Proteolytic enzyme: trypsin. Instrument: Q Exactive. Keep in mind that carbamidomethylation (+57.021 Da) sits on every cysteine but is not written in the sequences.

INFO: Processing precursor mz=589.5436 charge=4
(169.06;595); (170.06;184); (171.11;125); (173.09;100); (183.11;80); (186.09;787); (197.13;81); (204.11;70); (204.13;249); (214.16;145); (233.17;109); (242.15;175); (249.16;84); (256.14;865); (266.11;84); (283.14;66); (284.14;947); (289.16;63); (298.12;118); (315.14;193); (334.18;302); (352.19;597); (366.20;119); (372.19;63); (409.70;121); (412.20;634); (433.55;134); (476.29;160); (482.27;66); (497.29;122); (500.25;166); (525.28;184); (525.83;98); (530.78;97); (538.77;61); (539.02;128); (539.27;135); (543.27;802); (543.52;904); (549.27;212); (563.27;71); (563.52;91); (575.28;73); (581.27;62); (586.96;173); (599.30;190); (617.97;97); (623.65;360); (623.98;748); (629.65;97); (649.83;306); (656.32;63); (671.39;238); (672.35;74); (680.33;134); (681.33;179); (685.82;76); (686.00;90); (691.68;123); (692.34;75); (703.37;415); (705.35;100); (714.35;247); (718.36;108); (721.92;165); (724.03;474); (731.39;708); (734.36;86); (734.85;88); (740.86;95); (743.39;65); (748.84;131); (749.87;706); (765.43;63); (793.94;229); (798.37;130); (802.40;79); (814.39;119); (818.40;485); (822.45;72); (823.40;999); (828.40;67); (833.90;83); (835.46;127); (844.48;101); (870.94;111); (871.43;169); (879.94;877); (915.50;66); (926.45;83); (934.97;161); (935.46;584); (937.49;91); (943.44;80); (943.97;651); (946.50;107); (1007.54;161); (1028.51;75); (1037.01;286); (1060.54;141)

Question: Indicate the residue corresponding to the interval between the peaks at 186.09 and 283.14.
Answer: The interval measures 97.05 and matches proline (P), residue mass 97.05.

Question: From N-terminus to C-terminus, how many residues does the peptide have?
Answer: The peptide has 20 residues.

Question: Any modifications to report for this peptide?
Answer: Yes: deamidation on N14.

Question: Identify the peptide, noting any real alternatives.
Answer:
1. ANPWQLFAETHNKN[Deamidated]DRVEGK (confidence 0.99)

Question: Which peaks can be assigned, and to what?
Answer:
204.13  y2
703.37  y6
352.19  y6^2
818.40  y7
409.70  y7^2
946.50  y8
1060.54  y9
530.78  y9^2
599.30  y10^2
649.83  y11^2
433.55  y11^3
714.35  y12^2
749.87  y13^2
500.25  y13^3
823.40  y14^2
549.27  y14^3
879.94  y15^2
586.96  y15^3
943.97  y16^2
629.65  y16^3
1037.01  y17^2
691.68  y17^3
724.03  y18^3
543.27  y18^4
186.09  b2
283.14  b3
740.86  y13-H2O^2
814.39  y14-H2O^2
870.94  y15-H2O^2
871.43  y15-NH3^2
934.97  y16-H2O^2
935.46  y16-NH3^2
169.06  b2-NH3
266.11  b3-NH3
214.16  QL-CO internal
242.15  QL internal
256.14  PW-CO internal
284.14  PW internal
315.14  WQ internal
412.20  PWQ internal
525.28  PWQL internal
672.35  PWQLF internal
743.39  PWQLFA internal
543.52  y18^4+i